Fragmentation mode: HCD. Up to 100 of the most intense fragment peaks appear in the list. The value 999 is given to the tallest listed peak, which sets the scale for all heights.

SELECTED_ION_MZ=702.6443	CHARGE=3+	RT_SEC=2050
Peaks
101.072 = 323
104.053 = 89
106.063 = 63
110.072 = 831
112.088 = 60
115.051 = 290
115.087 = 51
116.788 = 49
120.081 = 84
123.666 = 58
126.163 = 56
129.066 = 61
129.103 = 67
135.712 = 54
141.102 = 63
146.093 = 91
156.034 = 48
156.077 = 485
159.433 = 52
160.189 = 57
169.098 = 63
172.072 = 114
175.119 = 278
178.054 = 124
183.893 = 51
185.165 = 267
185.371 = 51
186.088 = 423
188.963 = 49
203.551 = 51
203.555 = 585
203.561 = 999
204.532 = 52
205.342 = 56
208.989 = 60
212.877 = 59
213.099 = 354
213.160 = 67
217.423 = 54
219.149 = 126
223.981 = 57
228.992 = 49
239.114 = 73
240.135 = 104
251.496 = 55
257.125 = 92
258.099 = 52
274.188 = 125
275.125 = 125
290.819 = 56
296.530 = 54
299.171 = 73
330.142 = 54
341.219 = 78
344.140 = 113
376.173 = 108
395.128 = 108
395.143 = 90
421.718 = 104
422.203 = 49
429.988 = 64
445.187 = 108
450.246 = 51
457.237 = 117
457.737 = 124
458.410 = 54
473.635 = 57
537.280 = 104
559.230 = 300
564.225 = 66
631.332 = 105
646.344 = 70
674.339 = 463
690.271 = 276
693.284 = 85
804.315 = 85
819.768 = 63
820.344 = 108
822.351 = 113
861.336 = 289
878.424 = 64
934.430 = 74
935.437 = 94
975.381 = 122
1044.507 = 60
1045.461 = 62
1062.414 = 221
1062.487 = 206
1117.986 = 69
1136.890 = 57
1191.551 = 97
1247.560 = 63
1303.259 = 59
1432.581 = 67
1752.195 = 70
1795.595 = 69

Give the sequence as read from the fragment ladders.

Since the precursor at m/z 702.6443 has charge 3+, its neutral mass is 2104.911 Da.

y fragments, read from the C-terminus, starting with one water and one proton (19.018):
y1 156.077: +137.059 = H
y2 213.099: +57.022 = G
y3 344.140: +131.041 = M
y4 445.187: +101.047 = T
y5 559.230: +114.043 = N
y6 690.271: +131.041 = M
y7 804.315: +114.044 = N
y8 861.336: +57.021 = G
y9 975.381: +114.045 = N
y10 1062.414: +87.033 = S
y? 1432.581: +370.167 = a gap (residues unknown)
Last y ion to whole peptide (MH+): 673.34 = a gap (residues unknown)

b series (read from the N-terminus; start 1.007, a proton):
b? 115.051: +114.044 = a mass that would fit N, or G + G
b? 186.088: +71.037 = A
b? 299.171: +113.083 = L/I
b? 537.280: +238.109 = possibly H + T
b? 674.339: +137.059 = H
b? 1044.507: +370.168 = a gap (residues unknown)

That gives [gap 114.044]AL[gap 238.109]H[gap 370.168]SNGNMNTMGH; these steps do not settle the rest. Any L could be I.

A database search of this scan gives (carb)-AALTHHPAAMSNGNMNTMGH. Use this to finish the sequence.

114.044 Da is (carb)-A, whose residues add up to 114.043.
238.109 Da is TH, whose residues add up to 238.107.
370.168 Da is PAAM, whose residues add up to 370.167.
Its calculated mass is 2104.899 Da, and the precursor gives 2104.911.

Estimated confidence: secure, 99%
Assignments:
Imm-M 104.053
Imm-H 110.072
b1+ 115.051
internal PA-CO 141.102
y1+ 156.077
internal PA 169.098
internal NG 172.072
b2+ 186.088
y2+ 213.099
internal TH 239.114
internal PAA 240.135
internal HH 275.125
b3+ 299.171
y3+ 344.140
internal THH 376.173
b8++ 421.718
y4+ 445.187
b9++ 457.237
b9++ isotope 457.737
b5+ 537.280
y5+ 559.230
a6+ 646.344
b6+ 674.339
y6+ 690.271
y7+ 804.315
y8+ 861.336
y9+ 975.381
b10+ 1044.507
y10+ 1062.414
y14+ 1432.581